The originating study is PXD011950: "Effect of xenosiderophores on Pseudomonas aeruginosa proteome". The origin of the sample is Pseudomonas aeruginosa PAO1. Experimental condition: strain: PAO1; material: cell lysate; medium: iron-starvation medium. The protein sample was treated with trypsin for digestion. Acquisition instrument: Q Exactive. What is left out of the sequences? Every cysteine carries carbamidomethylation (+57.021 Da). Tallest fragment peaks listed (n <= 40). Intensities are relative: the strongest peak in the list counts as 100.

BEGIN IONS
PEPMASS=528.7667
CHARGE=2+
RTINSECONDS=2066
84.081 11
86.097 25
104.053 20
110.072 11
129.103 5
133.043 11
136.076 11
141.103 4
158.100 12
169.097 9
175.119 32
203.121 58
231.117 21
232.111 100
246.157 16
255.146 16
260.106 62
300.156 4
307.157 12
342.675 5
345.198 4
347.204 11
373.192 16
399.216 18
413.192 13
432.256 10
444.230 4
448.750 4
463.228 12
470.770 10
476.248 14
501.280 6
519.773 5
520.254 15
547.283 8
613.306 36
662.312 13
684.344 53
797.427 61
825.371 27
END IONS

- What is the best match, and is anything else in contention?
  CVIAHEATR
Confidence in the match: 99%
Lower-ranked matches: -

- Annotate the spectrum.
  175.119 [y1 +R], 347.204 [y3 +AT], 476.248 [y4 +E], 613.306 [y5 +H], 307.157 [y5++], 684.344 [y6 +A], 342.675 [y6++], 797.427 [y7 +I], 399.216 [y7++], 448.750 [y8++ +V], 260.106 [b2 +CV], 373.192 [b3 +I], 444.230 [b4 +A], 133.043 [a1], 232.111 [a2], 345.198 [a3], 520.254 [parent-NH3++], 86.097 [immonium L/I], 110.072 [immonium H]

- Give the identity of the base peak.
  m/z 232.111 corresponds to a2, i.e. the first 2 residues (CV), charge 1+, minus CO.